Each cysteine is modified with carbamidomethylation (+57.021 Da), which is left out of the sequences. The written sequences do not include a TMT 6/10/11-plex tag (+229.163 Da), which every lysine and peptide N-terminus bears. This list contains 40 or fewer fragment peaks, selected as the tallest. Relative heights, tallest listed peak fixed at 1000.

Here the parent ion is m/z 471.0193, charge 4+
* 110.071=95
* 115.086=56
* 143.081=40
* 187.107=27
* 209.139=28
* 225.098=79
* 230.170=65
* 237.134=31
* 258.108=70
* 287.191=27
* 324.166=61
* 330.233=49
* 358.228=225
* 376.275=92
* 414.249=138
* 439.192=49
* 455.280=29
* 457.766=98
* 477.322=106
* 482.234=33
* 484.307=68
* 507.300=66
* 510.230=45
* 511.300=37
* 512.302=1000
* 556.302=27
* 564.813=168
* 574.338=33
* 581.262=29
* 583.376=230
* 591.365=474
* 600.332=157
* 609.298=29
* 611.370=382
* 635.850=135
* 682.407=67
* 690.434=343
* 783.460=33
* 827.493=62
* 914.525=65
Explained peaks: 376.275 y1 +K; 477.322 y2 +T; 591.365 y3 +N; 690.434 y4 +V; 827.493 y5 +H; 414.249 y5++; 914.525 y6 +S; 457.766 y6++; 507.300 y7++ +V; 564.813 y8++ +D; 600.332 y9++ +A; 635.850 y10++ +A; 287.191 b1 +G; 358.228 b2 +A; 455.280 b3 +P; 512.302 b4 +G; 611.370 b5 +V; 682.407 b6 +A; 574.338 y3-NH3; 556.302 y8-NH3++; 330.233 a2; 484.307 a4; 583.376 a5; 115.086 internal AA-CO; 143.081 internal AA; 187.107 internal VS; 209.139 internal HV-CO; 225.098 internal SH; 237.134 internal HV; 258.108 internal AAD; 324.166 internal VSH; 439.192 internal DVSH; 110.071 immonium H; 230.170 whole tag
Interpretation: GAPGVAADVSHVNTK
Assignment confidence: confident, 99%
Modified residues: only the fixed ones
Formula: C76[13C]8H139N21[15N]2O25
Monoisotopic mass: 1880.0522 Da
Precursor mass error: -2.2 ppm
Share of listed intensity explained: 96%
Bond coverage: 14 of 14
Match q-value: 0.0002
Protein: Malate dehydrogenase (CTHT_0032190, G0S4Z3)
Protein's organism: Chaetomium thermophilum
Order not shown by the fragments: none

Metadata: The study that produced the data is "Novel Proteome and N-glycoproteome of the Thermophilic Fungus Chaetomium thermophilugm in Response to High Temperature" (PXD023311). The analysed material came from Thermochaetoides thermophila. Conditions of this sample: strain: CGMCC 3.17990; material: mycelium; medium: CCM medium; time: 3 days growth; temperature: 30, 50 and 55 °C mixed in one TMT set; fraction: 3. Proteolytic enzyme: trypsin. Data were collected with HCD fragmentation on Q Exactive Plus.